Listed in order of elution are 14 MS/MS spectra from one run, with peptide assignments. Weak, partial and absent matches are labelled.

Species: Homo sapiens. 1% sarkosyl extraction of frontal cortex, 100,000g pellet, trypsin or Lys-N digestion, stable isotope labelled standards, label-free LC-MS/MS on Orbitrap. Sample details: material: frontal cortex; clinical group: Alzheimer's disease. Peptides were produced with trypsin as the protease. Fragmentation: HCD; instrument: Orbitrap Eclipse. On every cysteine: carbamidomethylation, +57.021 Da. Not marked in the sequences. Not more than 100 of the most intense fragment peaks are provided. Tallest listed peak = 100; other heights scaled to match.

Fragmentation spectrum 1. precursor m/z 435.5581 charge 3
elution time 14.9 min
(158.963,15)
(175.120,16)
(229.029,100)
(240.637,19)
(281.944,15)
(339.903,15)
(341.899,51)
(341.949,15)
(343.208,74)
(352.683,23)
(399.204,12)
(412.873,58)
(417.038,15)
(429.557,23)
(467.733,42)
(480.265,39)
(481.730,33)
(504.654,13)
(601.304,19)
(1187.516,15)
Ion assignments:
175.120  y1 +R
343.208  y3 +PA
480.265  y4 +H
240.637  y4++
352.683  y6++ +SH
601.304  b6
481.730  b9++ +SHH
429.557  p-H2O+++
Potential peptides:
- RGSGKDSHHPAR: 0.90
Molecular formula: C52H85N23O17 | Bond coverage: 4 of 11 | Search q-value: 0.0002

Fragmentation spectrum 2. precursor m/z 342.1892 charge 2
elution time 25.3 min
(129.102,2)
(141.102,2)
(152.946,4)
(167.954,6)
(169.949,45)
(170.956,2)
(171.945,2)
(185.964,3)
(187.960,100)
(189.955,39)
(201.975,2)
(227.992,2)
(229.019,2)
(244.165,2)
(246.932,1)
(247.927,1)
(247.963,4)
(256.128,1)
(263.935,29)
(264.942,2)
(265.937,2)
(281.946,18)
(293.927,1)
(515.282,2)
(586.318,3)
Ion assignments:
515.282  y5
256.128  b3 +APS
129.102  y1-H2O
141.102  a2
Potential peptides:
- APSPPSK: 0.90
Molecular formula: C30H50N8O10 | Bond coverage: 2 of 6 | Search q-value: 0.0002

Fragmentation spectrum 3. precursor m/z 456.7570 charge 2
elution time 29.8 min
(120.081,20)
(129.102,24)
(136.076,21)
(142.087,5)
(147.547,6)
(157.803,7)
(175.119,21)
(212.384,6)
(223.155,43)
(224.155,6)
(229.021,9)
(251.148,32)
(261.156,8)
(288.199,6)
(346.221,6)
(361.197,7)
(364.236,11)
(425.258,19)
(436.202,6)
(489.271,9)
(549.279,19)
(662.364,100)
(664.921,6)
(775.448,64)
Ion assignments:
175.119  y1 +R
436.202  y3 +CT
549.279  y4 +I
662.364  y5 +I
775.448  y6 +L
251.148  b2 +HL
364.236  b3 +I
346.221  b3-H2O
223.155  a2
Potential peptides:
- HLIICTR: 0.98
Molecular formula: C39H69N13O10S | Bond coverage: 5 of 6 | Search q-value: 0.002

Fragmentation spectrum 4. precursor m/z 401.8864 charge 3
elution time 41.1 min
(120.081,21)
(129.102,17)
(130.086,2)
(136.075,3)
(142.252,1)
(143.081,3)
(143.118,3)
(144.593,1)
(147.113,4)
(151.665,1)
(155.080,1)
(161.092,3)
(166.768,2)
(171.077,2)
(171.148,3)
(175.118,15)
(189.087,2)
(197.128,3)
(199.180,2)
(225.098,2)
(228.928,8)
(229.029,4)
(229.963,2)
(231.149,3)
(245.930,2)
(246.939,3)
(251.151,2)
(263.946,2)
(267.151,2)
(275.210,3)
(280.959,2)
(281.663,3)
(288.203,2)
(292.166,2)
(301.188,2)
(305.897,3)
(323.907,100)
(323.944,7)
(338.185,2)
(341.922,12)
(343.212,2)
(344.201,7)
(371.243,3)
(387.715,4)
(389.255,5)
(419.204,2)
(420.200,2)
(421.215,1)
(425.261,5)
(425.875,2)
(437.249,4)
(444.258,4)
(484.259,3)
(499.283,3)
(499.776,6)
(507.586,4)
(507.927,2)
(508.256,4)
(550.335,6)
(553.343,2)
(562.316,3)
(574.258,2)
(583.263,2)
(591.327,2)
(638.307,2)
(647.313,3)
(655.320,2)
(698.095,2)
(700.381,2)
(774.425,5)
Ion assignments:
175.118  y1 +R
338.185  y2 +Y
437.249  y3 +V
550.335  y4 +L
344.201  y5++ +H
774.425  y6 +S
387.715  y6++
444.258  y7++ +L
189.087  b2 +ST
499.283  y8-H2O++
499.776  y8-NH3++
171.077  b2-H2O
161.092  a2
136.075  Y immonium
Potential peptides:
- STQLSHLVYR: 0.99
Molecular formula: C53H86N16O16 | Bond coverage: 8 of 9 | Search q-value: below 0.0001

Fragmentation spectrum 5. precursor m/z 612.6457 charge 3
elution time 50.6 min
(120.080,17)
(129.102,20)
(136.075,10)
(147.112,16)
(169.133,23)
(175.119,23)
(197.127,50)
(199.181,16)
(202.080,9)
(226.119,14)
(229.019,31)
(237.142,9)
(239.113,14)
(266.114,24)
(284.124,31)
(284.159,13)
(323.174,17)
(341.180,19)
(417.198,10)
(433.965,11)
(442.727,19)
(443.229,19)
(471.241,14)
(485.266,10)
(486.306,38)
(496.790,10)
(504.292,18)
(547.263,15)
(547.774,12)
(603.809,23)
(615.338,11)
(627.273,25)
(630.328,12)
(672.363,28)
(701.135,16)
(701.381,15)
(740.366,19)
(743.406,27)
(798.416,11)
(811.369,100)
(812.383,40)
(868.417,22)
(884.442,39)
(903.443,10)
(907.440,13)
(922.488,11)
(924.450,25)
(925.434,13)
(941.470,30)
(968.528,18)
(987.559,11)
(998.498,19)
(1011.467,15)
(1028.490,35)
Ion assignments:
175.119  y1 +R
630.328  y6
743.406  y7 +L
968.528  y9 +PQ
627.273  b5
740.366  b6 +L
868.417  b7 +Q
547.263  b9++ +PQ
603.809  b10++ +L
Potential peptides:
- REEPDLQPQLASEAPR: 0.90
Molecular formula: C77H126N24O28 | Bond coverage: 6 of 15 | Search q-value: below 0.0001

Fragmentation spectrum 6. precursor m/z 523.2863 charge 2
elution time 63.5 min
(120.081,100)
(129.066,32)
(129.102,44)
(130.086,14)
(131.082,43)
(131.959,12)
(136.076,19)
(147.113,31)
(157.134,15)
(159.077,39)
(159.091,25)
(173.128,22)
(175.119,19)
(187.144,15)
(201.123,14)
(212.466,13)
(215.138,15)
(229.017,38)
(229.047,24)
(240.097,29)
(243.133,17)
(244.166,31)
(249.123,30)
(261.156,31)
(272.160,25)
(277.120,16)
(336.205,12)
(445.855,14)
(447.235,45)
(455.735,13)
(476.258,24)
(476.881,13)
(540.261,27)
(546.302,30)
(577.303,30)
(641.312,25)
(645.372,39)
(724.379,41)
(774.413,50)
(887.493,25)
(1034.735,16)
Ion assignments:
147.113  y1 +K
261.156  y2 +N
447.235  y3 +W
546.302  y4 +V
645.372  y5 +V
774.413  y6 +E
887.493  y7 +L
159.077  b2 +SA
272.160  b3 +L
129.102  y1-H2O
130.086  y1-NH3
131.082  a2
244.166  a3
159.091  W immonium
Potential peptides:
- SALEVVWNK: 0.99
Molecular formula: C48H76N12O14 | Bond coverage: 7 of 8 | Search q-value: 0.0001

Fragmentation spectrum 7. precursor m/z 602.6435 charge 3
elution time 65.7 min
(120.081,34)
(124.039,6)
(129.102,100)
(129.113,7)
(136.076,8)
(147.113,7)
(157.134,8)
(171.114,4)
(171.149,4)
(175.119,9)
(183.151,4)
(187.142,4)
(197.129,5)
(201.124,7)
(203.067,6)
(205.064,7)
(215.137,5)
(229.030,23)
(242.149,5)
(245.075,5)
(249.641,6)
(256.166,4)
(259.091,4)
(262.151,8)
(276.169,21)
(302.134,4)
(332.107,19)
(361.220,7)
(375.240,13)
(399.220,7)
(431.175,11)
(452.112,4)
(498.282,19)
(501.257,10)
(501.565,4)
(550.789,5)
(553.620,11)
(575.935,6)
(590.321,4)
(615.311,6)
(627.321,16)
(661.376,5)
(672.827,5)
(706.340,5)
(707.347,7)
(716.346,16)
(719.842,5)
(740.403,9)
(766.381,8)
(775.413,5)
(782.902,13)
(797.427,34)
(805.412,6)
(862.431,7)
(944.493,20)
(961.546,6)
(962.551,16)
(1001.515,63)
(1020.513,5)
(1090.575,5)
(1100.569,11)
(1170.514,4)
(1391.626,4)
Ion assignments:
175.119  y1 +R
262.151  y2 +S
361.220  y3 +V
498.282  y4 +H
249.641  y4++
627.321  y5 +E
740.403  y6 +L
797.427  y7 +G
399.220  y7++
944.493  y8 +F
1001.515  y9 +G
501.257  y9++
1100.569  y10 +V
550.789  y10++
615.311  y11++ +E
672.827  y12++ +D
716.346  y13++ +S
553.620  y15+++ +KV
276.169  b2 +FK
375.240  b3 +V
706.340  b6 +SDE
805.412  b7 +V
862.431  b8 +G
707.347  y13-H2O++
171.114  GL internal
203.067  SD internal
245.075  DE internal
302.134  VSD internal
332.107  SDE internal
431.175  VSDE internal
120.081  F immonium
129.113  R immonium
Potential peptides:
- FKVSDEVGFGLEHVSR: 0.99
Molecular formula: C81H124N22O25 | Bond coverage: 15 of 15 | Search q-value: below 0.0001

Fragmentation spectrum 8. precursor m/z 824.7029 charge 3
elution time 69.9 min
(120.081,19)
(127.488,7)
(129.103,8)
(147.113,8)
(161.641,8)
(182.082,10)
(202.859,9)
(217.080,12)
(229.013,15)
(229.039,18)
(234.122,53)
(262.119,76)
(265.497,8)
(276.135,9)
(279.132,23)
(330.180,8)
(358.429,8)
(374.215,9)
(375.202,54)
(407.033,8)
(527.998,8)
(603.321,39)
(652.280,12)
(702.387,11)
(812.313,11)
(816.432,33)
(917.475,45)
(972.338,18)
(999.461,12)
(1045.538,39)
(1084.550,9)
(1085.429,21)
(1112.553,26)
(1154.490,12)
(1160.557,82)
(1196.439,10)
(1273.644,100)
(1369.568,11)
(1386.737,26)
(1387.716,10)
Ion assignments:
147.113  y1 +K
652.280  y6
812.313  y7 +C
972.338  y8 +C
1085.429  y9 +L
217.080  b2 +SE
999.461  b9
1112.553  b10 +I
129.103  y1-H2O
1196.439  y10-NH3
1154.490  b20-H2O++
120.081  F immonium
Potential peptides:
- SEIEGRPETIFQLCCSDSESK: 0.90
Molecular formula: C101H162N28O40S2 | Bond coverage: 8 of 20 | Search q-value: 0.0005
Another precursor seems to contribute: NFILDQTNVSAAAQR [z=2] - b2 262.119, y3 374.215, b3 375.202, y6 603.321, y7 702.387, y8 816.432, y9 917.475, b9 1045.538, y12 1273.644, y13 1386.737

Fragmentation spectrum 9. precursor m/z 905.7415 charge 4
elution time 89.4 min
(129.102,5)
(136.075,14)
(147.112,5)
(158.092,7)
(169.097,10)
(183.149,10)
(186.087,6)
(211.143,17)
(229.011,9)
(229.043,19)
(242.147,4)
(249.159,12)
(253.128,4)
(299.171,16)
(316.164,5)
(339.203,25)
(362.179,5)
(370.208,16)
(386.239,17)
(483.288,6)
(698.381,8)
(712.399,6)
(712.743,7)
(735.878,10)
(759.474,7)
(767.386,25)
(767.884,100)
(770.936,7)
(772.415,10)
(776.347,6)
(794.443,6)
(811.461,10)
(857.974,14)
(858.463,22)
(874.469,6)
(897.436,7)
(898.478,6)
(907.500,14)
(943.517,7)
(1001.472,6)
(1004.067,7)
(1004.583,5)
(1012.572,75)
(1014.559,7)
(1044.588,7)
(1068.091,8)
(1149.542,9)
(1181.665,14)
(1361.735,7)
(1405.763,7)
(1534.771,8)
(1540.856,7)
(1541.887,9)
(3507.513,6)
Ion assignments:
147.112  y1 +K
759.474  y6
1044.588  y9 +AVD
1540.856  y14
770.936  y14++
857.974  y16++ +SS
907.500  y17++ +V
1012.572  y19++ +PL
1181.665  y22++ +PLQ
1361.735  y26++
186.087  b2 +NA
299.171  b3 +I
370.208  b4 +A
483.288  b5 +I
698.381  b7 +TN
811.461  b8 +I
129.102  y1-H2O
1004.067  y19-NH3++
1068.091  y20-NH3++
794.443  b8-NH3
158.092  a2
242.147  AAV internal
339.203  PLQ internal
Potential peptides:
- NAIAITNISSSDAPLQPLVSSPSLQAAVDKNKLEK: 0.90
Molecular formula: C157H267N43O54 | Bond coverage: 15 of 34 | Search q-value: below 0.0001

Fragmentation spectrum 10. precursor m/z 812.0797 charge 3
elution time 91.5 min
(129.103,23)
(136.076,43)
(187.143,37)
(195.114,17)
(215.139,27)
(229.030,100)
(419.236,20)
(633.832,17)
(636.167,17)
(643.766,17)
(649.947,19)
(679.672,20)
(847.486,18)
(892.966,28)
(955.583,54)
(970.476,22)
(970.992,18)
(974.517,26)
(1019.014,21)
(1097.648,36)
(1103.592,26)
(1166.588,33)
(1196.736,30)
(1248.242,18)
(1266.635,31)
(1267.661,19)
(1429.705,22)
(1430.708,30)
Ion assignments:
419.236  y3 +PFR
1103.592  y9
1266.635  y10 +Y
633.832  y10++
1429.705  y11 +Y
215.139  b2 +LT
187.143  a2
136.076  Y immonium
1430.708  y11 isotope
Potential peptides:
- LTDTGYLQLYYEQGLEKPFR: 0.90
Molecular formula: C113H168N26O34 | Bond coverage: 5 of 19 | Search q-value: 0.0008

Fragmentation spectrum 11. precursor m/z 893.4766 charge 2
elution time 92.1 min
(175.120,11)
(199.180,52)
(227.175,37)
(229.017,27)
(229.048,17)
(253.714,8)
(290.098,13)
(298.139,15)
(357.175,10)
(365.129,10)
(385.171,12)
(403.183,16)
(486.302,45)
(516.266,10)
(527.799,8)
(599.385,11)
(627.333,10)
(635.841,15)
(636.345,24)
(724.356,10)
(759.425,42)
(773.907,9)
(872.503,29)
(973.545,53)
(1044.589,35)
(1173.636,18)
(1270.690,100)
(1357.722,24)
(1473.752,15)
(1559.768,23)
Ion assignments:
175.120  y1 +R
486.302  y4 +PLT
599.385  y5 +L
759.425  y6 +C
872.503  y7 +L
973.545  y8 +T
1044.589  y9 +A
1173.636  y10 +E
1270.690  y11 +P
635.841  y11++
1357.722  y12 +S
1559.768  y14 +SD
227.175  b2 +LL
516.266  b5 +SDS
627.333  y11-NH3++
724.356  b7-H2O
199.180  a2
290.098  SDS internal
298.139  PEA internal
385.171  SPEA internal
403.183  LSDS internal
Potential peptides:
- LLSDSPEATLCLPLTR: 0.99
Molecular formula: C77H132N20O26S | Bond coverage: 11 of 15 | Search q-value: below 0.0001

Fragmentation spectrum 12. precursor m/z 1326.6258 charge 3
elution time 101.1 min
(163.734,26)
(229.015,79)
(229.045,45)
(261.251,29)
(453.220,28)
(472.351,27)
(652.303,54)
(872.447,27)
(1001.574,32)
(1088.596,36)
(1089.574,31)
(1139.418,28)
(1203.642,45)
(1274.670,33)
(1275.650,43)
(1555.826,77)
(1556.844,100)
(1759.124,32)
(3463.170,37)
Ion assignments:
1001.574  y9
1088.596  y10 +S
1203.642  y11 +D
1274.670  y12 +A
1555.826  y15 +PAL
652.303  b7
Potential peptides:
- DSAAGHLPGSESSSTPGNGATPEEWPALADSPTTLTEALR: 0.60
- something else: 0.40

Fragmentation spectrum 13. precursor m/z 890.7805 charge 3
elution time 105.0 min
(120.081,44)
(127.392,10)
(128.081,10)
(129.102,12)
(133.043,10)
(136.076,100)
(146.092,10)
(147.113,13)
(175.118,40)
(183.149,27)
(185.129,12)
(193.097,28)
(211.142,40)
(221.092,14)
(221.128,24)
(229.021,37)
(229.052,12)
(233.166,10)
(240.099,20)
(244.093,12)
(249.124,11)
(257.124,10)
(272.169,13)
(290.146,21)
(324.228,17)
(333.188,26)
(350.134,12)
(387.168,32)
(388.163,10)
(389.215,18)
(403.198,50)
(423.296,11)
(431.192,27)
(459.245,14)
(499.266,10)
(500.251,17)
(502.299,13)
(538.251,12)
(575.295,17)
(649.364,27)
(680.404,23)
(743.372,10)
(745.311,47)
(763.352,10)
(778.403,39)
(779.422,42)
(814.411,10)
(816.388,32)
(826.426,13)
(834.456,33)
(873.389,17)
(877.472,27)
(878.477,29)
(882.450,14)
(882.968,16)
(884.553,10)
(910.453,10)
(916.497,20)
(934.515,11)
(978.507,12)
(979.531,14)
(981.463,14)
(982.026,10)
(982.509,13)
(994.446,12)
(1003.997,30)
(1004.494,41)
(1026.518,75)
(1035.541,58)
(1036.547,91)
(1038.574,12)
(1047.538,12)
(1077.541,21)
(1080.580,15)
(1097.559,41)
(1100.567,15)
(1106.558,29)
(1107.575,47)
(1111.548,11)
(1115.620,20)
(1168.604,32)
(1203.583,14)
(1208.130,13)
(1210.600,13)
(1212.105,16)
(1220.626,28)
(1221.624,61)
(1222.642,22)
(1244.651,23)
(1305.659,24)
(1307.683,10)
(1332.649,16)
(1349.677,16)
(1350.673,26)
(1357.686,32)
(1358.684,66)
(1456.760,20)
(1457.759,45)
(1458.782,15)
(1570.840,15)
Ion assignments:
175.118  y1 +R
333.188  y3 +GT
816.388  y8
1026.518  y10 +PL
1097.559  y11 +A
1168.604  y12 +A
1305.659  y13 +H
1003.997  y20++
1077.541  y21++ +F
257.124  b2 +QQ
431.192  y4-NH3
1358.684  y14-H2O
240.099  b2-NH3
387.168  b3-NH3
499.266  b4-H2O
500.251  b4-NH3
743.372  b13-NH3++
778.403  b14-H2O++
814.411  b15-NH3++
244.093  ADG internal
120.081  F immonium
1004.494  y20++ isotope
Potential peptides:
- QQFIFPDISAFAHAAPLPEAADGTR: 0.90
Molecular formula: C122H180N32O36 | Bond coverage: 10 of 24 | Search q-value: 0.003

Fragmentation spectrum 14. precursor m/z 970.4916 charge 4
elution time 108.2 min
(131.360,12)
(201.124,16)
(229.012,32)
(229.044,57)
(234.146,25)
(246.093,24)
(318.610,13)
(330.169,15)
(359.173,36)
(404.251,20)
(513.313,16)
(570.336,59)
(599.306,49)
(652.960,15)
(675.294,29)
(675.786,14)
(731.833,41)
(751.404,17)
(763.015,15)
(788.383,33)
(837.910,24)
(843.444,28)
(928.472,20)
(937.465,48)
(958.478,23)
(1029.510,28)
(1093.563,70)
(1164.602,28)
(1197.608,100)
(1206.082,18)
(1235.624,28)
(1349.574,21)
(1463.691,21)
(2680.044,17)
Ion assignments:
513.313  y4
570.336  y5 +G
843.444  y7 +CL
958.478  y8 +D
1029.510  y9 +A
1197.608  y11 +PA
599.306  y11++
201.124  b2 +SL
330.169  b3 +E
928.472  b8
Potential peptides:
- SLEQLDELITDLVIDSRPTAGQASEPAADCLGPQLR: 0.90
Molecular formula: C164H272N46O60S | Bond coverage: 9 of 35 | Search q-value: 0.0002